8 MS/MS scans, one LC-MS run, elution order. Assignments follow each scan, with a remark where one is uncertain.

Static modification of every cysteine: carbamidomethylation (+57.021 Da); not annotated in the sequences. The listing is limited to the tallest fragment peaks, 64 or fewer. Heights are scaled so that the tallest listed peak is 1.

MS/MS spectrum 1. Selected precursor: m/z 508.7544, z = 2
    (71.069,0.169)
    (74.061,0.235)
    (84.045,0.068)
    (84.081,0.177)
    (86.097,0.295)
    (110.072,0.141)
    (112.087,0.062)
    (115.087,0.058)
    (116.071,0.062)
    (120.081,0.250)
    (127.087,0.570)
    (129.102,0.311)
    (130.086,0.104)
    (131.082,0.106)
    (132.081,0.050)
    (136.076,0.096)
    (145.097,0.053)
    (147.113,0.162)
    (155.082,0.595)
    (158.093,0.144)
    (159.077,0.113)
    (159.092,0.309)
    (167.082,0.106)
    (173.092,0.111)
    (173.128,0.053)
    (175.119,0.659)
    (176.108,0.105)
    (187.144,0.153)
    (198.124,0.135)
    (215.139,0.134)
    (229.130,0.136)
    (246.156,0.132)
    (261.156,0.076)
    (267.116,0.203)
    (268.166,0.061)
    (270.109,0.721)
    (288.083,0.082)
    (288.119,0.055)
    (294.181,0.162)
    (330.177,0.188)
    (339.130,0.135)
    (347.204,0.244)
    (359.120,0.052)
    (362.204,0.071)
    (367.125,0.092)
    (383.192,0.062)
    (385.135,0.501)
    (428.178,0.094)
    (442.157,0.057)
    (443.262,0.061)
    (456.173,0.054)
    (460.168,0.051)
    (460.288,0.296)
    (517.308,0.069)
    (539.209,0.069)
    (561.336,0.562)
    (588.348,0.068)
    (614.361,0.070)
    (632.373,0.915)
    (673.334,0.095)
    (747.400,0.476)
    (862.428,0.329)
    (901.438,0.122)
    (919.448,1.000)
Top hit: PGDDATLTAR
Chance of being right: 99%
Next best: nothing close
Calculated mass: 1015.4934 Da
Neutral mass: 1015.494 Da
Residues the ladder does not order: none
Labelled peaks:
y1	175.12
y2	246.16
y3	347.20
y4	460.29
y5	561.34
y6	632.37
y7	747.40
y8	862.43
y9	919.45
b2	155.08
b3	270.11
b4	385.14
b5	456.17
y1-NH3	158.09
y2-NH3	229.13
y3-NH3	330.18
y4-NH3	443.26
y6-H2O	614.36
y9-H2O	901.44
b4-H2O	367.13
b6-H2O	539.21
a2	127.09
a5	428.18
int(AT-CO)	145.10
int(AT)	173.09
int(TL-CO)	187.14
int(TL)	215.14
int(GDD)	288.08
int(DAT)	288.12
int(GDDA)	359.12
imm T	74.06
imm L/I	86.10
imm R-NH3	112.09

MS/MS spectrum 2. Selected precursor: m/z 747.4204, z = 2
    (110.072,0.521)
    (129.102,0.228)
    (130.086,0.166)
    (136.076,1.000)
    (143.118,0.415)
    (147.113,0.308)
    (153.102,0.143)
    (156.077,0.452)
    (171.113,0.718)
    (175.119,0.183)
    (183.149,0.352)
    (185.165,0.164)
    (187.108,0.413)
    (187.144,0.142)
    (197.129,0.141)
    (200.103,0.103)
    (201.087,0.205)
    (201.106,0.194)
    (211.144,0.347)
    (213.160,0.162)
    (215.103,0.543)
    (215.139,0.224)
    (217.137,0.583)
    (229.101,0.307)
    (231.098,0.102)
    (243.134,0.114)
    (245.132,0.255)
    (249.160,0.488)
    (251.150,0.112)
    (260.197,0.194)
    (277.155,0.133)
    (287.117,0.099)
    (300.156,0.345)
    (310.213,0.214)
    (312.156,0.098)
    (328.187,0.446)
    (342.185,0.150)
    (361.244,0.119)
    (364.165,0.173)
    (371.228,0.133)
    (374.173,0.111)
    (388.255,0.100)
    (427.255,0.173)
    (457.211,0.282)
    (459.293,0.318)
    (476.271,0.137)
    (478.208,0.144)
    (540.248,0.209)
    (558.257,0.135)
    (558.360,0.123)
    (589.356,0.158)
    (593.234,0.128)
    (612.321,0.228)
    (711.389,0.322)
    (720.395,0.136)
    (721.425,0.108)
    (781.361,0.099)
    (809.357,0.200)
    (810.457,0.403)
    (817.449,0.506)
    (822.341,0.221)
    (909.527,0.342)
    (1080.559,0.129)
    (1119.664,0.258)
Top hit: MLEPIVVVTAQHR isolated at M+1
Chance of being right: 99%
Next best: nothing close
Calculated mass: 1491.8232 Da
Neutral mass: 1492.826 Da (M+1 peak)
Residues the ladder does not order: M1-L2, P4-I5, T9-H12
Labelled peaks:
y1	175.12
y5	612.32
y6	711.39
y7	810.46
y8	909.53
y10	1119.66
b2	245.13
b3	374.17
a2	217.14
imm H	110.07

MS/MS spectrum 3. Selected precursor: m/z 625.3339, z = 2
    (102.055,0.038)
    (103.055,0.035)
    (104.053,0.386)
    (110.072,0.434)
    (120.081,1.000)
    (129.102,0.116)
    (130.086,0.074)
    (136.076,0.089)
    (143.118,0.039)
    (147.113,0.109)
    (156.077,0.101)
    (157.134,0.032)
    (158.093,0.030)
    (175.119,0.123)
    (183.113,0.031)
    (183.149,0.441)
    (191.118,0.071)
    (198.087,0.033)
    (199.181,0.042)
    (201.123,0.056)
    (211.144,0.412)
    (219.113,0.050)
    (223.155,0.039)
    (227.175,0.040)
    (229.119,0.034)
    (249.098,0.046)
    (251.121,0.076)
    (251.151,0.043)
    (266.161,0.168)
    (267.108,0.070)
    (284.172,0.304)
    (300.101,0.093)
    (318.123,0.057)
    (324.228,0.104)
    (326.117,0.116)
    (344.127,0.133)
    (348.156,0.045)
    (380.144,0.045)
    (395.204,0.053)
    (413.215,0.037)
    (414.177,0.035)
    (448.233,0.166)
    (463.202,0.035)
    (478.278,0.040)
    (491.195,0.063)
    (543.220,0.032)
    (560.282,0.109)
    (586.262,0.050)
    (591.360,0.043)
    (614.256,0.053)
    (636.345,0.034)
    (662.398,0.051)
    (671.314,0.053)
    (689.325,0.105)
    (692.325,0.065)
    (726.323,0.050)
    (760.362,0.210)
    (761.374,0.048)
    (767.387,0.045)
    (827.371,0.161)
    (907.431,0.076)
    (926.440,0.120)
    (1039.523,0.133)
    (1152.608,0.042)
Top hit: PLLVTYDLCR
Chance of being right: 99%
Next best: nothing close
Calculated mass: 1248.6536 Da
Neutral mass: 1248.653 Da
Residues the ladder does not order: Y6-D7, L8-C9
Labelled peaks:
y1	175.12
y3	448.23
y5	726.32
y6	827.37
y7	926.44
y8	1039.52
y9	1152.61
b2	211.14
b3	324.23
y1-NH3	158.09
y2-NH3	318.12
a2	183.15
int(TYD)	380.14
imm Y	136.08

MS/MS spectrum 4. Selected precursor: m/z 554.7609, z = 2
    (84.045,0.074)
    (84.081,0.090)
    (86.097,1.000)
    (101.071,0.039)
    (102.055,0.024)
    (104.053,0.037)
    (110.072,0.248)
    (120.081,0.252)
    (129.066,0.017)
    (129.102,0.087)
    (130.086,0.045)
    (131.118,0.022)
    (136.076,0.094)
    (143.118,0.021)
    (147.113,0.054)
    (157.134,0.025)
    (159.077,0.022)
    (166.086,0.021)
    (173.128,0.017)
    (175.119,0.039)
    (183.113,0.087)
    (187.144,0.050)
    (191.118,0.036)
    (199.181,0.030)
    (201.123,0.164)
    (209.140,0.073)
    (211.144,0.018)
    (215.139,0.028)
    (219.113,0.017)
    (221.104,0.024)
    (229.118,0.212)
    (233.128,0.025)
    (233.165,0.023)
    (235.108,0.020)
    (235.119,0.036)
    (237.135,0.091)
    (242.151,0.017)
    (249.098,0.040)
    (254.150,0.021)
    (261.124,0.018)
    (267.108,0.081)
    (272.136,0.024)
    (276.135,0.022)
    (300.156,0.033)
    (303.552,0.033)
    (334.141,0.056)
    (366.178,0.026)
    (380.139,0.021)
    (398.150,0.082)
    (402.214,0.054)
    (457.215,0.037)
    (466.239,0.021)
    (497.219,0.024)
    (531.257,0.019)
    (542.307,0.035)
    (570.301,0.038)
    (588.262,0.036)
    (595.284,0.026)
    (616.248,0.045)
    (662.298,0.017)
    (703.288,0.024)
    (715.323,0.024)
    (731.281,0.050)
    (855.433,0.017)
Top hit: IDAFMEHVF
Chance of being right: 80%
Next best: nothing close
Neutral mass: 1107.507 Da
Labelled peaks:
y1	166.09
y3	402.21
y4	531.26
y5	662.30
b2	229.12
b3	300.16
a2	201.12
int(AF-CO)	191.12
int(HV-CO)	209.14
int(AF)	219.11
int(HV)	237.14
int(EH-H2O)	249.10
int(EH)	267.11
int(DAF)	334.14
int(EHV)	366.18
int(MEH-H2O)	380.14
int(MEH)	398.15
int(MEHV)	497.22
imm E-H2O	84.05
imm L/I	86.10
imm E	102.06
imm M	104.05
imm H	110.07
imm F	120.08

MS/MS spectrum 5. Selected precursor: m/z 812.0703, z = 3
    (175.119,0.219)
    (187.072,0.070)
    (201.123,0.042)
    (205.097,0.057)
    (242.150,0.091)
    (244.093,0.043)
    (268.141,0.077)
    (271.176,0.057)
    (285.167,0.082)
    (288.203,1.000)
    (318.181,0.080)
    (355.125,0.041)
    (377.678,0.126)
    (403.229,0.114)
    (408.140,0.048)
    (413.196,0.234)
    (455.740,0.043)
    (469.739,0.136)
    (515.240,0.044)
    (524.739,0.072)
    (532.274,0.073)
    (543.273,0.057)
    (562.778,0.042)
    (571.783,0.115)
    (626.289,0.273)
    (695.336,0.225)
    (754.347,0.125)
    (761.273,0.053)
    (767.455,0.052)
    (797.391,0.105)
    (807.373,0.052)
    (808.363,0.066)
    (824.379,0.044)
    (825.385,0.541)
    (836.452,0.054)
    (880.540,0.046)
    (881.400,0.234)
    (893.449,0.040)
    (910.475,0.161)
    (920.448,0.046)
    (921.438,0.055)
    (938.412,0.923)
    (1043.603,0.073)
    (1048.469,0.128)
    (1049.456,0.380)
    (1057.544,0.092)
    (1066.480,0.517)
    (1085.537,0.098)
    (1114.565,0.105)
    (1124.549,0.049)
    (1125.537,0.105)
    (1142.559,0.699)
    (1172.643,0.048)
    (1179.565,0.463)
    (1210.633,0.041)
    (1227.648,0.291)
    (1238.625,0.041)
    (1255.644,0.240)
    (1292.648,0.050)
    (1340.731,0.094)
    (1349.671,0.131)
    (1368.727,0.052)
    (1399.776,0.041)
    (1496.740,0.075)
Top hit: QRPEDQALFGIIQGGEYEDLR
Chance of being right: 99%
Next best: nothing close
Calculated mass: 2433.1925 Da
Neutral mass: 2433.189 Da
Residues the ladder does not order: Q1-R2, P3-D5, Q13-G14
Labelled peaks:
y1	175.12
y2	288.20
y3	403.23
y4	532.27
y5	695.34
y6	824.38
y7	881.40
y9	1066.48
y10	1179.57
y11	1292.65
y12	1349.67
y13	1496.74
b2	285.17
b5	626.29
b6	754.35
b6(2+)	377.68
b7	825.39
b7(2+)	413.20
b8(2+)	469.74
b9	1085.54
b9(2+)	543.27
b10	1142.56
b10(2+)	571.78
b11	1255.64
b12	1368.73
y2-NH3	271.18
y9-H2O	1048.47
y9-NH3	1049.46
y9-H2O(2+)	524.74
b2-NH3	268.14
b7-H2O	807.37
b7-NH3	808.36
b8-NH3	921.44
b10-H2O	1124.55
b10-NH3	1125.54
b10-H2O(2+)	562.78
b11-NH3	1238.63
a7	797.39
a9	1057.54
a10	1114.57
a11	1227.65
a12	1340.73
int(GE)	187.07
int(FG)	205.10
int(IQ)	242.15
int(DQ)	244.09
int(LFG)	318.18
int(YED)	408.14

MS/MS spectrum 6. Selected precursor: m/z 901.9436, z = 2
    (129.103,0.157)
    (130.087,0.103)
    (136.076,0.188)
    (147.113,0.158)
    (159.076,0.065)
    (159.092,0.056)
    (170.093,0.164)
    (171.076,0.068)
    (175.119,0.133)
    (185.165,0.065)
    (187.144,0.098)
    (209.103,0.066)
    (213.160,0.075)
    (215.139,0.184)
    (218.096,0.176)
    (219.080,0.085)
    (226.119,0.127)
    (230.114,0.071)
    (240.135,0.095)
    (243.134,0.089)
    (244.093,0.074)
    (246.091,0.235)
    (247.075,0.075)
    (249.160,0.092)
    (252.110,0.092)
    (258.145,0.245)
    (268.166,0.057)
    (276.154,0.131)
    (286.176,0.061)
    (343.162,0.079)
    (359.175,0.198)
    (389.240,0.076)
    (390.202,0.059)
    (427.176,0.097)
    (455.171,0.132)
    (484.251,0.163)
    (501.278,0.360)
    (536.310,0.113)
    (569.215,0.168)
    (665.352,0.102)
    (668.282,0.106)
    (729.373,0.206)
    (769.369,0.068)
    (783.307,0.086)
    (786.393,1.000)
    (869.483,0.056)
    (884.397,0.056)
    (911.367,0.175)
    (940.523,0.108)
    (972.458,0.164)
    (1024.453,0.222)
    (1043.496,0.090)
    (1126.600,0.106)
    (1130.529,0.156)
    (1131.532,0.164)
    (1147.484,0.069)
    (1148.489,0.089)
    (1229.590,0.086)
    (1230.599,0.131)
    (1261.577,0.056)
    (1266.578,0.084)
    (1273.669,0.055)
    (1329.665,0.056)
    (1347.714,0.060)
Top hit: DMAHNVDQLIEFIEK isolated at M+1
Chance of being right: 99%
Next best: nothing close
Calculated mass: 1800.8716 Da
Neutral mass: 1801.873 Da (M+1 peak)
Residues the ladder does not order: D1-M2, A3-H4
Labelled peaks:
y1	147.11
y2	276.15
y3	389.24
y4	536.31
y5	665.35
y11	1347.71
b2	247.08
b4	455.17
b5	569.22
b6	668.28
b7	783.31
b8	911.37
b9	1024.45
b11	1266.58
y1-H2O	129.10
y1-NH3	130.09
y2-H2O	258.15
a2	219.08
a4	427.18
int(VDQ)	343.16
int(IEF)	390.20

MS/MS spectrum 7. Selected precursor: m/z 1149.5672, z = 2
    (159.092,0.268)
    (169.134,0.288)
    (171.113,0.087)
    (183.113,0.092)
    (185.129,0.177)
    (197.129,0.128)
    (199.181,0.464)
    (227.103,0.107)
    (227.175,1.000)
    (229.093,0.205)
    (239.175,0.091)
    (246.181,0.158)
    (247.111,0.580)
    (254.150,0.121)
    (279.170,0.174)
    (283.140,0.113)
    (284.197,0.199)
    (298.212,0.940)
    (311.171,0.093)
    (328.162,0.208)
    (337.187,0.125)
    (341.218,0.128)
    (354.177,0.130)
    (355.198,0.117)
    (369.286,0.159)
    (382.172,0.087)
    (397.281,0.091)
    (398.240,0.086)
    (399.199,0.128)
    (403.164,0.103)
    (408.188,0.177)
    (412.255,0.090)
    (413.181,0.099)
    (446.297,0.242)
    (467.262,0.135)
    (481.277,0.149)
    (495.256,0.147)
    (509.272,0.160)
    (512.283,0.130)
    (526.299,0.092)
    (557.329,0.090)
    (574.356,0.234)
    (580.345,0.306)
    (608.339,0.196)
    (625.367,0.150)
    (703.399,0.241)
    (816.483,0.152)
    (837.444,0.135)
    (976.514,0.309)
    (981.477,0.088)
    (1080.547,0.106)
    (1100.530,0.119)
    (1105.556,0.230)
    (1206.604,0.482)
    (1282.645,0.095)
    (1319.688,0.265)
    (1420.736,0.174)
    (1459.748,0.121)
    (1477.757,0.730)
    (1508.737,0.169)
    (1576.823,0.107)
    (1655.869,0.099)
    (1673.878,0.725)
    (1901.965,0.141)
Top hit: AIVYENGPHVTTPEWMLLPM
Chance of being right: 85%
Next best: nothing close
Calculated mass: 2297.1224 Da
Neutral mass: 2297.120 Da
Residues the ladder does not order: A1-I2, Y4-H9, P13-E14, W15-L18, P19-M20
Labelled peaks:
y2	247.11
b2	185.13
b3	284.20
b9	981.48
b10	1080.55
b12	1282.65
b14	1508.74
imm W	159.09

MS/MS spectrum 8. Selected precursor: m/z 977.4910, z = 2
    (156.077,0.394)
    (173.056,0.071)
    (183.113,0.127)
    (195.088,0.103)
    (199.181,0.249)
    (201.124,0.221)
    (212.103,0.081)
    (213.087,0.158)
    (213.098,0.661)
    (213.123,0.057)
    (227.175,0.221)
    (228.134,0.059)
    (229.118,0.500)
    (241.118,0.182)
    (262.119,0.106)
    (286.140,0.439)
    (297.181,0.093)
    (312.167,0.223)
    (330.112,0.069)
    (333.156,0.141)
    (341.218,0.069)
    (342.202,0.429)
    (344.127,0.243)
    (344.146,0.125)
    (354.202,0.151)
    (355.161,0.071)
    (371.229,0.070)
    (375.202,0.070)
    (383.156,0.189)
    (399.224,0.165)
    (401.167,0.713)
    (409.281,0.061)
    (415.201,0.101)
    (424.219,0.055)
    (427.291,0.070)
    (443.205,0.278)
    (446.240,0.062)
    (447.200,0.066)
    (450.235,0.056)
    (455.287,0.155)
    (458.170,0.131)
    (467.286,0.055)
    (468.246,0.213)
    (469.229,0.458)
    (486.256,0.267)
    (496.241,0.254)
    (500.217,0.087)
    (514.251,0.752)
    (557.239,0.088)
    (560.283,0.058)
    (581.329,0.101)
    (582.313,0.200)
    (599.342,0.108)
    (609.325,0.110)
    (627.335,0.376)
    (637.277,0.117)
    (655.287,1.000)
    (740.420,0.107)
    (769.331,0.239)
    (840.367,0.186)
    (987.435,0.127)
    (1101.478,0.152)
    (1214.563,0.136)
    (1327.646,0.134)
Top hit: GDLDLIILNFANPDMVGH
Chance of being right: 99%
Next best: nothing close
Calculated mass: 1952.9666 Da
Neutral mass: 1952.967 Da
Residues the ladder does not order: G1-D2, P13-D14
Labelled peaks:
y1	156.08
y2	213.10
y3	312.17
y4	443.21
y6	655.29
y7	769.33
y8	840.37
y9	987.44
y10	1101.48
y11	1214.56
y12	1327.65
b2	173.06
b3	286.14
b4	401.17
b5	514.25
b6	627.34
b7	740.42
y2-H2O	195.09
y6-H2O	637.28
b4-H2O	383.16
b5-H2O	496.24
b6-H2O	609.33
a5	486.26
a6	599.34
int(LI-CO)	199.18
int(DL-CO)	201.12
int(NP)	212.10
int(PD)	213.09
int(LI)	227.18
int(LN)	228.13
int(DL)	229.12
int(NF)	262.12
int(NFA)	333.16
int(ILN)	341.22
int(LDL)	342.20
int(PDM)	344.13
int(DLD)	344.15
int(LNF)	375.20
int(LNFA)	446.24
int(NFAN)	447.20
int(LDLI)	455.29
int(NPDM)	458.17
int(PDMVG)	500.22

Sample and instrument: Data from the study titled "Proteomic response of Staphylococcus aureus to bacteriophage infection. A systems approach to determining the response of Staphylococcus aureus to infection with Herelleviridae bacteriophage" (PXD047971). Taxonomy: Staphylococcus aureus. Sample details: strain: SA191REV (sequence type 239); material: cells; medium: LB. Digested with trypsin. MS used: Q Exactive HF.